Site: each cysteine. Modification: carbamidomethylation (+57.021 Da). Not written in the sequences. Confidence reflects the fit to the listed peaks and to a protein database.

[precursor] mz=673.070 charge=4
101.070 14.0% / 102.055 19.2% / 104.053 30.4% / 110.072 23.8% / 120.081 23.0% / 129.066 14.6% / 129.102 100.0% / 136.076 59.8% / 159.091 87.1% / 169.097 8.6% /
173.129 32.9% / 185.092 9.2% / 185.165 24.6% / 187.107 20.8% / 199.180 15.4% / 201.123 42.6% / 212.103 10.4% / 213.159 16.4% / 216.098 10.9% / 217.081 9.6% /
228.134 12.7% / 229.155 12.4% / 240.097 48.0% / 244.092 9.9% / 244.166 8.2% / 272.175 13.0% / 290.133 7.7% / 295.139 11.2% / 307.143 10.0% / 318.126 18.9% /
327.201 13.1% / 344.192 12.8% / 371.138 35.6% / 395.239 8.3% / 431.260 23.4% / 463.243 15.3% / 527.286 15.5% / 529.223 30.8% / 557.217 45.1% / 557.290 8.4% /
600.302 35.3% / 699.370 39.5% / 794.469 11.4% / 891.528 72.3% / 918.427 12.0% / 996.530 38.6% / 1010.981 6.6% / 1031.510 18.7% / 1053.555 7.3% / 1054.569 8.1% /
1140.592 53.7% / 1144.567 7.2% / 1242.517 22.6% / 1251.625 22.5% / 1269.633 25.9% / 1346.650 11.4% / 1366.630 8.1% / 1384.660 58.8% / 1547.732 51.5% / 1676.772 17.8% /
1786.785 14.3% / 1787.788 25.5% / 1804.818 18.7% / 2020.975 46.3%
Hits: {"(pyro)-QQMWISKQEYDESGPSIVHRKC": 0.99}
Modified residues: cyclisation to pyroglutamate on the N-terminus; Elemental formula: C116H177N33O37S2; Share of listed intensity explained: 65%; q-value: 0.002; Order not fixed by the main ion series: Q1-Q2, I5-K7, P15-I17, K21-C22
Explained peaks:
| m/z | ion |
|---|---|
| 159.091 | W immonium |
| 136.076 | Y immonium |
| 1384.660 | y12+ |
| 1140.592 | y10+ |
| 1547.732 | y13+ |
| 240.097 | b2+ |
| 557.217 | b4+ |
| 201.123 | int(IS) |
| 699.370 | y5+ |
| 996.530 | y8+ |
| 371.138 | b3+ |
| 600.302 | y4+ |
| 173.129 | int(IS-CO) |
| 529.223 | a4+ |
| 104.053 | M immonium |
| 1269.633 | y11+ |
| 1787.788 | y15-NH3+ |
| 185.165 | int(IV-CO) |
| 110.072 | H immonium |
| 1251.625 | y11-H2O+ |
| 102.055 | E immonium |
| 318.126 | int(MW) |
| 1804.818 | y15+ |
| 1676.772 | y14+ |
| 213.159 | int(IV) |
| 527.286 | y9++ |
| 463.243 | y3+ |
| 101.070 | Q immonium |
| 344.192 | int(SKQ) |
| 212.103 | a2+ |
| 307.143 | y2+ |
| 217.081 | int(ES) |
| 185.092 | int(PS) |
| 290.133 | int(MW-CO) |
| 1053.555 | y9+ |

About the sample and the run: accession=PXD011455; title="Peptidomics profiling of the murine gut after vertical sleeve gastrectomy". Organism(s): Mus musculus. Experimental condition: extract: 80% acetonitrile supernatant, HLB solid phase extraction, reduced and alkylated peptides. Peptides analyzed as is, no protease digest. The experiment used Q Exactive as its mass spectrometer.